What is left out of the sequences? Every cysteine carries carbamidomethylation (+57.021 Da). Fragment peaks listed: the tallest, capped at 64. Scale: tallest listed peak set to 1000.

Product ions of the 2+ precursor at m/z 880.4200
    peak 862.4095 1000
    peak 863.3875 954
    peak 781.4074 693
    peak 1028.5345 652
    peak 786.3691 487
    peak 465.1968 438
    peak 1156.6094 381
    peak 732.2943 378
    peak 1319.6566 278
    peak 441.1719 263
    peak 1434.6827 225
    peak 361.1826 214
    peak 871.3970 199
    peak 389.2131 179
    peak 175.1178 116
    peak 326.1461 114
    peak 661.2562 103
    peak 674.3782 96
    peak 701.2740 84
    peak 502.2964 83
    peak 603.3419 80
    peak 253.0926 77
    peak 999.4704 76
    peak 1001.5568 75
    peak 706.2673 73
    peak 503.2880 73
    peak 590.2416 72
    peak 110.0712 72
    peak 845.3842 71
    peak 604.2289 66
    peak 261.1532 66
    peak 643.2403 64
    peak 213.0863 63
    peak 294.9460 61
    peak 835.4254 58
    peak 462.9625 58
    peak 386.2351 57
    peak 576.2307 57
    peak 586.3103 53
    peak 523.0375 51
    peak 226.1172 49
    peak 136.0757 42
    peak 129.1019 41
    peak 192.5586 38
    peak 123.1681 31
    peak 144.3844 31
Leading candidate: TSHDYGAPQEATLGANK
Certainty: good
Next best: none close
Modified residues: none | Molecular formula: C74H114N22O28 | Theoretical neutral mass: 1758.8173 Da | Precursor error: +4.6 ppm | Explained intensity: 41% | Bonds covered: 11 of 16 | Protein match: Peptidyl-prolyl cis-trans isomerase FKBP10 (FKBP10, Q96AY3) | Location: 418-434 | Taxon: Homo sapiens | Order taken from the database: T1-S2, P8-E10, G14-A15, N16-K17
What each peak is: y10 1028.53 | y15 2+ 786.37 | b7 732.29 | y13 1319.66 | b4 441.17 | y14 1434.68 | y4 389.21 | b3 326.15 | b6 661.26 | y7 674.38 | y5 502.30 | y6 603.34 | int. HD 253.09 | imm(H) 110.07 | b5 604.23 | y2 261.15 | b6-H2O 643.24 | y6-NH3 586.31 | int. PQ 226.12 | imm(Y) 136.08 | y1-H2O 129.10

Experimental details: The sample was sourced from Homo sapiens. Tandem mass spectra were obtained by HCD.